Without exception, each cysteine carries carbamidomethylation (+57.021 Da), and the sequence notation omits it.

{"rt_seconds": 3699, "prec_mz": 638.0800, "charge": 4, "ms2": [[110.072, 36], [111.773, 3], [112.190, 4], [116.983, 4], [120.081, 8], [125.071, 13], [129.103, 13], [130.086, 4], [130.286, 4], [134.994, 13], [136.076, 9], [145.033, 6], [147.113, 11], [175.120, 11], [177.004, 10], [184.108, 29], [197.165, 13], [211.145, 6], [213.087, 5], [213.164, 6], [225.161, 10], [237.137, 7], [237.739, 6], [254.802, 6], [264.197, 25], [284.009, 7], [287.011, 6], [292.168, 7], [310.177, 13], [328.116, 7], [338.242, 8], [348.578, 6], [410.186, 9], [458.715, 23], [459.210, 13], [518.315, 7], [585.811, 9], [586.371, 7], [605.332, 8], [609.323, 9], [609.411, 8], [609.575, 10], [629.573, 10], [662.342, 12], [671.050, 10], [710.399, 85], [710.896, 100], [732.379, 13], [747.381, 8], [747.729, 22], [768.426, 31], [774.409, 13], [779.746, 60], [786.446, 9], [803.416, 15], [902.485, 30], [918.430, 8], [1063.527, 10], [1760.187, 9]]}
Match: N[+0.9840]PPDDTGPVHVPLGHIVANEKWR
Conf.: very likely, 90%
Competing matches: -
Precursor error: +3.4 ppm; Protein's organism: Homo sapiens; Neutral mass: 2548.291 Da
Identified fragments:
* 110.072 = imm H
* 175.120 = y1
* 213.087 = b2
* 328.116 = int(PDD)
* 605.332 = y10++
* 609.323 = y22++++
* 609.575 = y22++++ iso1
* 710.399 = y12++
* 710.896 = y12++ iso1
* 732.379 = y5
* 747.381 = y20+++
* 779.746 = y21+++
* 803.416 = y6
* 902.485 = y7

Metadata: The sample comes from Homo sapiens. The proteins were cleaved with trypsin. Fragmentation: HCD.